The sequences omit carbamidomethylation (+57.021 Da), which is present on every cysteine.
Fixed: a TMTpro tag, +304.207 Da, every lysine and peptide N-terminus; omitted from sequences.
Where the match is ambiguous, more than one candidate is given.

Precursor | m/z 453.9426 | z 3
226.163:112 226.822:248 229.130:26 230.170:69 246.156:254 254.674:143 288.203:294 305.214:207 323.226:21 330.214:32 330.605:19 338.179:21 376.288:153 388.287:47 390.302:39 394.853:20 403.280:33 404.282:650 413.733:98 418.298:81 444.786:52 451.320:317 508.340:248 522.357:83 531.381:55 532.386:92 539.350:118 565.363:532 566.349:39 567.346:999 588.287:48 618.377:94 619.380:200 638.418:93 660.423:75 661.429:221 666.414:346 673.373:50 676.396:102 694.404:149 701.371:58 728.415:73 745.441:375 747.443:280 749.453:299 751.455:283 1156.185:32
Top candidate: VYVEGGK
Match probability: 0.98
Molecular formula: C50[13C]14H104N10[15N]4O17
Explained intensity: 53%
Bond coverage: 6 of 6
Precursor neutral mass: 1358.806 Da
Assignments: y1 at 451.320, y1^2+ at 226.163, y2 at 508.340, y2^2+ at 254.674, y3 at 565.363, y4 at 694.404, b1 at 404.282, b2 at 567.346, b3 at 666.414, y4-H2O at 676.396, a1 at 376.288, a2 at 539.350, a3 at 638.418, tag ion at 305.214

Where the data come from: The sample comes from Bdellovibrio bacteriovorus HD100. The protein sample was treated with trypsin for digestion. Mass spectrometer used: Orbitrap Fusion Lumos.